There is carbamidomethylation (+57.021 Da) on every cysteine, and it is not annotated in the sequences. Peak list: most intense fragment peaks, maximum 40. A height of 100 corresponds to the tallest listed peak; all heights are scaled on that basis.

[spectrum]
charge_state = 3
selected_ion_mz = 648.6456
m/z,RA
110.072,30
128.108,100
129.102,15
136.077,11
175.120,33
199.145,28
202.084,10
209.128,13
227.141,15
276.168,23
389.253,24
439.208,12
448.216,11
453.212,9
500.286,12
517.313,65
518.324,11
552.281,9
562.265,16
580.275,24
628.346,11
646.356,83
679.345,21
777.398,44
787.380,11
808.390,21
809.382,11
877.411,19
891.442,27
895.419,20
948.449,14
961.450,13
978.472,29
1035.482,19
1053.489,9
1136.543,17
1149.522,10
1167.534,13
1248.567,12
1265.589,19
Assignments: imm H (110.072); a1 (128.108); y1 (175.120); a2 (199.145); SN internal (202.084); b2-H2O (209.128); b2 (227.141); y2 (276.168); y3 (389.253); b8-H2O²⁺ (439.208); b8²⁺ (448.216); ESHV internal (453.212); y4-NH3 (500.286); y4 (517.313); a5 (552.281); b5-H2O (562.265); b5 (580.275); y5-H2O (628.346); y5 (646.356); b6 (679.345); y6 (777.398); b7 (808.390); b8-H2O (877.411); y7 (891.442); b8 (895.419); b9-H2O (948.449); y8-NH3 (961.450); y8 (978.472); b10-H2O (1035.482); b10 (1053.489); y10 (1136.543); b11-H2O (1149.522); b11 (1167.534); y11-NH3 (1248.567); y11 (1265.589)
Likeliest peptide: [Acetyl]-LAESHVESASNMEQLTR
Estimated confidence: fairly high, 90%
Modified residues: acetylation on the N-terminus
Monoisotopic mass: 1942.9055 Da
Share of listed intensity explained: 93%
Organism: Homo sapiens

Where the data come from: Sample: Homo sapiens. Cells grown 72 h, crosslinked with DTBP, lysed in RIPA, cell bodies washed off, adhesion complexes scraped, acetone-precipitated, in-gel trypsin digested; nanoLC-MS/MS (UltiMate 3000, Q Exactive HF, 60 min gradient), Mascot/Scaffold spectral counting. The proteins had been digested by trypsin. Analysis was carried out on Q Exactive HF.